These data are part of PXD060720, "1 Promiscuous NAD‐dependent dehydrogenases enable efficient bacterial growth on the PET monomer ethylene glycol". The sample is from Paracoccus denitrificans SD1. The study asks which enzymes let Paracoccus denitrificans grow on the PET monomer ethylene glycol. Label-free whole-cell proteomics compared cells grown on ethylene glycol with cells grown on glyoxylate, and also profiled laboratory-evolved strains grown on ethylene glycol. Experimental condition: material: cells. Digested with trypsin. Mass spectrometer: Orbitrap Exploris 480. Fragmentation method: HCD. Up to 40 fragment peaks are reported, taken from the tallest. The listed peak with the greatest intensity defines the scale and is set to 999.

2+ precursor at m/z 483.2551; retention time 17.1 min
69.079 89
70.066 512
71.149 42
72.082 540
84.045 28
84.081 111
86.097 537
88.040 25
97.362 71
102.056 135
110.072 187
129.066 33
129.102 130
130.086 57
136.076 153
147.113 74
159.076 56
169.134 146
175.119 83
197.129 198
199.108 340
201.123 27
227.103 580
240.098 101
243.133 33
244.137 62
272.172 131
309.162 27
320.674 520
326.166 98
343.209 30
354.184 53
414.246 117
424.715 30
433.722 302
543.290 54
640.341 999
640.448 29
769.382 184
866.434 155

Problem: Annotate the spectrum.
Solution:
- 175.119: y1
- 272.172: y2
- 343.209: y3
- 414.246: y4
- 543.290: y5
- 640.341: y6
- 320.674: y6++
- 769.382: y7
- 866.434: y8
- 433.722: y8++
- 197.129: b2
- 424.715: y8-H2O++
- 169.134: a2
- 199.108: int(PE-CO)
- 227.103: int(PE)
- 70.066: immonium P
- 72.082: immonium V
- 84.045: immonium E-H2O
- 102.056: immonium E

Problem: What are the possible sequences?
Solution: VPEPEAAPR [99%]